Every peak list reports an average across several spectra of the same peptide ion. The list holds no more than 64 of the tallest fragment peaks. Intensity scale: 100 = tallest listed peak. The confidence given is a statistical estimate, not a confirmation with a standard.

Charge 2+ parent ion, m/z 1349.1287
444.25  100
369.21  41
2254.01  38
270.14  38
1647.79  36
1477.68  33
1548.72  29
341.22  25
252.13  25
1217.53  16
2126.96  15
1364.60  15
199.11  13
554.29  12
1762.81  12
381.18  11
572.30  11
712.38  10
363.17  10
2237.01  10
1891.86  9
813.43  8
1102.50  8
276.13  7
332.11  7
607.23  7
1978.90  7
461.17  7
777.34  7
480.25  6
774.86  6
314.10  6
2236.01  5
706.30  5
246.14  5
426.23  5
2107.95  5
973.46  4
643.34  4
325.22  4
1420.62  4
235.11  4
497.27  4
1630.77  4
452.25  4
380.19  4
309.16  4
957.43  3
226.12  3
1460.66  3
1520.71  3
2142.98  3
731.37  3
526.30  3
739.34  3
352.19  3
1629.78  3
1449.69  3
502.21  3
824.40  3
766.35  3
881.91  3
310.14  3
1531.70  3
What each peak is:
* 246.14 = y3
* 444.25 = y5
* 572.30 = y6
* 325.22 = b3
* 526.30 = b5
* 712.38 = b6
* 813.43 = b7
* 973.46 = b8
* 1102.50 = b9
* 1217.53 = b10
* 1364.60 = b11
* 1477.68 = b12
* 739.34 = b12(2+)
* 1548.72 = b13
* 774.86 = b13(2+)
* 1647.79 = b14
* 824.40 = b14(2+)
* 1762.81 = b15
* 881.91 = b15(2+)
* 1891.86 = b16
* 1978.90 = b17
* 2254.01 = b19
* 426.23 = y5-18
* 554.29 = y6-18
* 1460.66 = b12-17
* 766.35 = b13-17(2+)
* 1629.78 = b14-18
* 2107.95 = b18-18
* 2236.01 = b19-18
* 2237.01 = b19-17
* 1449.69 = a12
* 1520.71 = a13
* 199.11 = int PT
* 226.12 = int QP
* 235.11 = int SF
* 252.13 = int PTA-18
* 270.14 = int PTA
* 276.13 = int FQ
* 314.10 = int DES-18
* 332.11 = int DES
* 363.17 = int SFQ
* 369.21 = int PTAV
* 1630.77 = b14-18 M+1
Shortlist:
#1 KPVNSWTC(+57.02)EDFLAVDESFQPTAVG (99%)
Modifications: carbamidomethylation on C8
Molecular formula: C120H177N29O40S
Monoisotopic mass: 2696.2428 Da
Intensity explained: 82%
Protein's organism: Escherichia coli

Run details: The sample under study is from Escherichia coli. How were the ions fragmented? By HCD.